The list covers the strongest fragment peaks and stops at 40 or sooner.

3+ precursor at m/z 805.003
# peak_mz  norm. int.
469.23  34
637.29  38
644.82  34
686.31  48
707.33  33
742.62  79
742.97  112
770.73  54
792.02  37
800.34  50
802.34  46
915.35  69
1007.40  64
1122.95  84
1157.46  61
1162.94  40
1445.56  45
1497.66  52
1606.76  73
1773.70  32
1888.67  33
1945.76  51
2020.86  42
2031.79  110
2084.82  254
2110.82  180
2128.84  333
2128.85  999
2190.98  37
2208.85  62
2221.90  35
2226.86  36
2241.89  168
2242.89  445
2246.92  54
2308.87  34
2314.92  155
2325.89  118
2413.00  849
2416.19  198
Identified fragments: b5 at 469.23; y8 at 915.35; b10 at 1007.40; y21++ at 1157.46; b16 at 1773.70; b18 at 1945.76; y18 at 2031.79; y19-H2O at 2110.82; y19 at 2128.85; y20 at 2242.89; precursor at 2413.00
Candidate: VANPSGNLTDTYVQDC[Carbamidomethyl]GDGTYK and a calcium ion in place of two protons (+37.947 Da), position not fixed by the fragments (confidence 0.40)
Precursor neutral mass: 2411.987 Da

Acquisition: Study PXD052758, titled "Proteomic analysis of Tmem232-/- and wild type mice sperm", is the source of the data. Origin (species): Mus musculus. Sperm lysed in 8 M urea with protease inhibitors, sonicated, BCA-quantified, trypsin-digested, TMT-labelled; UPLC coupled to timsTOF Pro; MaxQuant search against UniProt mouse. Recorded for this sample: material: sperm from caudal epididymis; time: 8 weeks old; multiplexed genotypes: Tmem232 knockout and wild type. Proteins were digested with trypsin. For these measurements the instrument was timsTOF Pro. Peaks come from MaxQuant's processed lists, in which most multiply charged fragments are given as 1+.